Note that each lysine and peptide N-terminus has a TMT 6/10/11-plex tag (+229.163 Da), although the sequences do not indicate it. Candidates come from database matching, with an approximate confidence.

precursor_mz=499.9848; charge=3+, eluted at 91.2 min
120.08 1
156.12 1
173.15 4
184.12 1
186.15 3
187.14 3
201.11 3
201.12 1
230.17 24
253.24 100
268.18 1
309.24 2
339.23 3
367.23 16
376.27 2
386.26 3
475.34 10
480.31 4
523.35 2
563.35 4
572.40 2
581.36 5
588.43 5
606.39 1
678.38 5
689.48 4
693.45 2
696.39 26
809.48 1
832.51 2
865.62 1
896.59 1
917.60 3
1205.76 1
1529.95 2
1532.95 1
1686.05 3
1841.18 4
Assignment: HITSLEVIK (45%); else HLTLN[Deamidated]LLSK (15%)
Different peptides fit this precursor.
Marked peaks, taking the likeliest candidate: 184.12 is b1(2+) | 230.17 is cleaved tag | 339.23 is a1 | 367.23 is b1 | 376.27 is y1 | 480.31 is b2 | 563.35 is b3-H2O | 581.36 is b3 | 588.43 is y3

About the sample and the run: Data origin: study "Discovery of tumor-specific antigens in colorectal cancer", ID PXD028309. Taxon: Homo sapiens. Sample conditions: material: colon tissue (tumor and matched normal adjacent tissue); clinical group: colorectal cancer patient; extract: MHC class I immunoprecipitation (W6/32); tmt channels: normal adjacent tissue (126) and tumor (127N). Protein cleavage by trypsin. The experiment used Orbitrap Exploris 480 as its mass spectrometer.